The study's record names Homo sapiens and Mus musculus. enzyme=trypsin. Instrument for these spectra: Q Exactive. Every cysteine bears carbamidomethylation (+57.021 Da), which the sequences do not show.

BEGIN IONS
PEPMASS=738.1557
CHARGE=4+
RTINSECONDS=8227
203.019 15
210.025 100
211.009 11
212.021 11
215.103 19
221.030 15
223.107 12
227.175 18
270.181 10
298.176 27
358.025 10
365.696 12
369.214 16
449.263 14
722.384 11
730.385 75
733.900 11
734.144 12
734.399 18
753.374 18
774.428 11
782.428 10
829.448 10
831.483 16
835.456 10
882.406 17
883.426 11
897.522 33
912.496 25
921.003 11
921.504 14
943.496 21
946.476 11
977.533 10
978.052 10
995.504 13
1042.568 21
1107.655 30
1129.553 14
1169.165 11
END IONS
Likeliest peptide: DVGGEGVQQGLLKLLEGTIVNVPEKNSR
Certainty: 60%
Precursor neutral mass: 2948.594 Da
Peaks accounted for: [(730.385, "y6"), (365.696, "y6^2"), (829.448, "y7"), (943.496, "y8"), (1042.568, "y9"), (831.483, "y23^3"), (912.496, "y26^3"), (215.103, "b2"), (733.900, "precursor-NH3^4"), (734.144, "precursor-NH3^4 13C"), (734.399, "precursor-NH3^4 13C2")]